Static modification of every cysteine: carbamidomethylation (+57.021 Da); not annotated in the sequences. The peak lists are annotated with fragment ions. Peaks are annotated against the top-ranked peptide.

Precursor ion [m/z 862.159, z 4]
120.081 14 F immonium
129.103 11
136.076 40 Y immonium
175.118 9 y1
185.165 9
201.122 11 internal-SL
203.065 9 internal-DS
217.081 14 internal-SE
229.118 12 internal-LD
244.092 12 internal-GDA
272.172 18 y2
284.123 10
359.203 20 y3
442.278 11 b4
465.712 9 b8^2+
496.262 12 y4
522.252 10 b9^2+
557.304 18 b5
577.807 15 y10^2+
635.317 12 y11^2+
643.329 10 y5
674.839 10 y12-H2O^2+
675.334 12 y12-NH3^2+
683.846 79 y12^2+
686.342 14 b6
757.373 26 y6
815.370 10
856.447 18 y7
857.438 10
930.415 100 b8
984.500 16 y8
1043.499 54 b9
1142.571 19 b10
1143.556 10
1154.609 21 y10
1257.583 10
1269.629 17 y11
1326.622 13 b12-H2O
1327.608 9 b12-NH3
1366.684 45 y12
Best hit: RATLDEEDLVDSLSEGDAYPN(+0.98)GLQVNFHSPR (near certain, 99%)
Modified residues: deamidation on N21
Chemical formula: C147H225N41O55
Monoisotopic mass: 3444.6070 Da
Intensity explained: 91%
Backbone bonds with an ion: 17 of 30
Species: Homo sapiens
Observed mass: 3444.607 Da

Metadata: The sample was sourced from Homo sapiens. Recorded for this sample: strain: HUVEC (primary human umbilical vein endothelial cells); material: endothelial cells; treatment: interleukin 1-beta; extract: cytoplasmic fraction; method: Q Exactive, data-dependent acquisition, label-free. Proteins were cut into peptides with trypsin. Fragmentation technique: HCD.